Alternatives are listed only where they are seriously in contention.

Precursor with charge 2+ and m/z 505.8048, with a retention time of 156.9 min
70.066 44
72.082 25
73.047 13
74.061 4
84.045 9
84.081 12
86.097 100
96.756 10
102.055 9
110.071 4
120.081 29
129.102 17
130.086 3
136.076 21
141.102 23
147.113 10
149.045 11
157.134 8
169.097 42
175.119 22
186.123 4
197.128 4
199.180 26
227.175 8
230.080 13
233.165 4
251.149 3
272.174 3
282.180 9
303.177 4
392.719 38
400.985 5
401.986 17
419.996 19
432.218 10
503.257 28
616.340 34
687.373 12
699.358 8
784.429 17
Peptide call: LLPAIAEAGR - 0.99
Calculated mass: 1009.5920 Da
Mass error: +3.0 ppm
Explained intensity: 64%
What each peak is: 70.066 (immonium P), 84.045 (immonium E-H2O), 86.097 (immonium L/I), 102.055 (immonium E), 141.102 (internal PA-CO), 169.097 (internal PA), 175.119 (y1), 199.180 (a2), 227.175 (b2), 282.180 (internal LPA), 303.177 (y3), 392.719 (y8²⁺), 432.218 (y4), 503.257 (y5), 616.340 (y6), 687.373 (y7), 784.429 (y8)

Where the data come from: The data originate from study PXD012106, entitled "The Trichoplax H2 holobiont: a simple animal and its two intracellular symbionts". This sample is of Trichoplax sp. H2 origin. Conditions of this sample: material: whole animals. The proteins underwent trypsin digestion. For these measurements the instrument was Q Exactive and fragmentation was done by HCD.